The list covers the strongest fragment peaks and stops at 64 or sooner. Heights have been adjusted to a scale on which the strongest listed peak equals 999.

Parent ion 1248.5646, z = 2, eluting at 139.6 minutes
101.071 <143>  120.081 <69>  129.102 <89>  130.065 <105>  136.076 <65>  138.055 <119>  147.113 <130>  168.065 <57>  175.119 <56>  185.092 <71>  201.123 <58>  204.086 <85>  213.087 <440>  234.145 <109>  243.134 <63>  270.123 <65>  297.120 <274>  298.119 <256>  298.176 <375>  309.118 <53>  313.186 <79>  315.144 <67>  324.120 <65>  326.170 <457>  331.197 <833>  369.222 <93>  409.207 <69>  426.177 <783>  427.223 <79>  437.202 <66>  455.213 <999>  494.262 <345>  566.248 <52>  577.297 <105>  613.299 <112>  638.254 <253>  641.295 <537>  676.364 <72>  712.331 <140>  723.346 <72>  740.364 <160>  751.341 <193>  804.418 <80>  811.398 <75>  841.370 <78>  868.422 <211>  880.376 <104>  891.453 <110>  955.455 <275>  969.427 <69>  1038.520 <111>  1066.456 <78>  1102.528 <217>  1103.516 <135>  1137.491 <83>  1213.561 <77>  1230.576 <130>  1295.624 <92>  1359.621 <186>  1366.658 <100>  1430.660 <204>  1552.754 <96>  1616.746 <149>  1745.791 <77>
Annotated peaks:
455.213: int. PDIE
331.197: y3
426.177: b3
641.295: y5
326.170: int. PDI
213.087: int. PD
494.262: y4
955.455: y9
298.119: b2
638.254: b5
1102.528: y10
868.422: y8
1430.660: y13
751.341: b6
1359.621: y12
740.364: y6
1616.746: y14
101.071: Q immonium
712.331: int. PDIEWA
1230.576: y11
147.113: y1
1038.520: y10-CH4SO
891.453: y9-CH4SO
234.145: y2
577.297: y5-CH4SO
880.376: b7
1366.658: y13-CH4SO
1295.624: y12-CH4SO
129.102: y1-H2O
1137.491: b9
313.186: y3-H2O
1066.456: b8
1213.561: y11-NH3
1745.791: y15
811.398: y7
723.346: y6-NH3
676.364: y6-CH4SO
185.092: int. PS
120.081: F immonium
315.144: int. WQ
270.123: a2
136.076: Y immonium
243.134: int. IE
Interpretation: [Gln->pyro-Glu]-QWQPDIEWAEQFSGAVM[Oxidation]YPSK
Assignment confidence: confident, 99%
PTMs: cyclisation to pyroglutamate on the N-terminus and oxidation on M17; Chemical formula: C115H158N26O35S; Monoisotopic mass: 2495.1104 Da; Mass error: +1.7 ppm; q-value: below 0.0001; Organism: Mus musculus; Observed mass: 2495.115 Da

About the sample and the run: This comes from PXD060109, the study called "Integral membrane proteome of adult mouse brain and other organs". The material is from Mus musculus. Recorded for this sample: genotype: wild type; material: skeletal muscle; extract: integral membrane fraction (carbonate-extracted); time: adult. For digestion, trypsin was used.